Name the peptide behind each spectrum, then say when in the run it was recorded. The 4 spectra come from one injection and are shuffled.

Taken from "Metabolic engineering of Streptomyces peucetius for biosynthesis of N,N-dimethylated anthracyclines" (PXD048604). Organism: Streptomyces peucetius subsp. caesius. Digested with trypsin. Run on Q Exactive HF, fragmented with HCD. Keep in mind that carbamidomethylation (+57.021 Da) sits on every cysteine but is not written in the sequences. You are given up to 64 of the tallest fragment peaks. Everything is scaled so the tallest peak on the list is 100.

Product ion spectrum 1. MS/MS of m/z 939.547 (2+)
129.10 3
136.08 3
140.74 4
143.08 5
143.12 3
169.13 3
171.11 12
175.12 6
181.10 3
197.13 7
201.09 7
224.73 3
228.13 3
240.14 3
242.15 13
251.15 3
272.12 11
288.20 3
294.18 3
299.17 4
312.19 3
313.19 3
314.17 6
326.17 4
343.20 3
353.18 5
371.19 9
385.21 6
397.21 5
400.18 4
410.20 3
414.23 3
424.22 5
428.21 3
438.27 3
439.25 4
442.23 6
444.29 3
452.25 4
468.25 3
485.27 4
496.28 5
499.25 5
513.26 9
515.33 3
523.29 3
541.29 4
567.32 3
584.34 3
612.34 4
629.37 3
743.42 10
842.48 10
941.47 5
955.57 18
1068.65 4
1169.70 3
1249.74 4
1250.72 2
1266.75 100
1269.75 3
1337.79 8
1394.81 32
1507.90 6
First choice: VAAELGAPTILVNNAGVLR (0.99)
Ion assignments: 175.12 -> y1; 288.20 -> y2; 444.29 -> y4; 515.33 -> y5; 629.37 -> y6; 743.42 -> y7; 842.48 -> y8; 955.57 -> y9; 1068.65 -> y10; 1169.70 -> y11; 1266.75 -> y12; 1337.79 -> y13; 1394.81 -> y14; 1507.90 -> y15; 171.11 -> b2; 242.15 -> b3; 371.19 -> b4; 541.29 -> b6; 612.34 -> b7; 353.18 -> b4-H2O; 523.29 -> b6-H2O; 143.12 -> a2; 343.20 -> a4; 584.34 -> a7; 143.08 -> int. AA; 201.09 -> int. AE; 228.13 -> int. AGV; 272.12 -> int. AAE; 294.18 -> int. PTI-H2O; 312.19 -> int. PTI; 314.17 -> int. AEL; 385.21 -> int. AAEL
Retention time: 57.6 min

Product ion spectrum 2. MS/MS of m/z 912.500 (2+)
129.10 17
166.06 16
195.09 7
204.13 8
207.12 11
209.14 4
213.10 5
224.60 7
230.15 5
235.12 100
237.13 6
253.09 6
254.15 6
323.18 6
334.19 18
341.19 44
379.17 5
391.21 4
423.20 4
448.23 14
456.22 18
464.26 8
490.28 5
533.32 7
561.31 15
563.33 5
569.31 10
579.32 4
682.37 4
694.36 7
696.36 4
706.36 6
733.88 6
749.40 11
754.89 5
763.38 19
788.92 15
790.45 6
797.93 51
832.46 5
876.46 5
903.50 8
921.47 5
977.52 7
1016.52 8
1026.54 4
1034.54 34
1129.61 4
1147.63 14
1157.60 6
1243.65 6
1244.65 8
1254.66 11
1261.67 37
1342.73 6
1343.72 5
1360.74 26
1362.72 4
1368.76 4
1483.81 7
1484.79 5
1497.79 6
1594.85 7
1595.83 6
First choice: TKPHVNIGTIGHIDHGK (0.99)
Ion assignments: 204.13 -> y2; 341.19 -> y3; 456.22 -> y4; 569.31 -> y5; 706.36 -> y6; 763.38 -> y7; 876.46 -> y8; 977.52 -> y9; 1034.54 -> y10; 1147.63 -> y11; 1261.67 -> y12; 1360.74 -> y13; 1497.79 -> y14; 749.40 -> y14(2+); 1594.85 -> y15; 797.93 -> y15(2+); 230.15 -> b2; 464.26 -> b4; 563.33 -> b5; 790.45 -> b7; 1368.76 -> b13; 1483.81 -> b14; 129.10 -> y1-H2O; 323.18 -> y3-H2O; 1016.52 -> y10-H2O; 1129.61 -> y11-H2O; 1243.65 -> y12-H2O; 1244.65 -> y12-NH3; 1342.73 -> y13-H2O; 1343.72 -> y13-NH3; 788.92 -> y15-H2O(2+); 903.50 -> parent-H2O(2+); 195.09 -> int. GH; 207.12 -> int. PH-CO; 209.14 -> int. HV-CO; 235.12 -> int. PH; 237.13 -> int. HV; 253.09 -> int. DH; 334.19 -> int. PHV; 423.20 -> int. GHID; 448.23 -> int. PHVN; 561.31 -> int. PHVNI
Retention time: 26.4 min

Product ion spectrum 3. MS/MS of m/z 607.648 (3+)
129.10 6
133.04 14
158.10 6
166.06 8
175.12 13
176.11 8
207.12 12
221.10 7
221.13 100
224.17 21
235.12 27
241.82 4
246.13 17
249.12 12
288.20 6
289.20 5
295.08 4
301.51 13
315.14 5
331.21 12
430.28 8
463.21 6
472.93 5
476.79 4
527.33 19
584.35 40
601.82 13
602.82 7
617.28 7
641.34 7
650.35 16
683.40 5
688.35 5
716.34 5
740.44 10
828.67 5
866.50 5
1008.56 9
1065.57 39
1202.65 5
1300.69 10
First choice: TFCIPHGGGGPGVGPVGVR (0.99)
Ion assignments: 175.12 -> y1; 331.21 -> y3; 430.28 -> y4; 527.33 -> y5; 584.35 -> y6; 740.44 -> y8; 1008.56 -> y12; 1065.57 -> y13; 1202.65 -> y14; 601.82 -> y14(2+); 650.35 -> y15(2+); 249.12 -> b2; 221.13 -> a2; 207.12 -> int. PH-CO; 235.12 -> int. PH; 463.21 -> int. PHGGGG; 133.04 -> imm(C(cam))
Retention time: 42.2 min

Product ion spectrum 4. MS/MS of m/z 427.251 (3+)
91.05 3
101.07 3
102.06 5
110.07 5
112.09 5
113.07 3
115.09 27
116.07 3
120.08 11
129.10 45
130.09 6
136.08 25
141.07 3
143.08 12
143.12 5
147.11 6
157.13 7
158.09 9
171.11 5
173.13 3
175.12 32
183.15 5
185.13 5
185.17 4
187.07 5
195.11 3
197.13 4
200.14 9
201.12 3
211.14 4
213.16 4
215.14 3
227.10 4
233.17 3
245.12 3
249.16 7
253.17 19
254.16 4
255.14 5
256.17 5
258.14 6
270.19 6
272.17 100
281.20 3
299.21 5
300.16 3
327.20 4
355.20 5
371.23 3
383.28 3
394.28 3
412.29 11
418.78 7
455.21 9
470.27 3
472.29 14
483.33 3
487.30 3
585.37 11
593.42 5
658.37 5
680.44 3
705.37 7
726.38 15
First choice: AALAKVPELDPR (0.99)
Ion assignments: 175.12 -> y1; 272.17 -> y2; 726.38 -> y6; 143.08 -> b2; 256.17 -> b3; 327.20 -> b4; 158.09 -> y1-NH3; 254.16 -> y2-H2O; 255.14 -> y2-NH3; 115.09 -> a2; 299.21 -> a4; 412.29 -> int. LAKV; 455.21 -> int. PELD; 102.06 -> imm(E); 112.09 -> imm(R-NH3)
Retention time: 37.1 min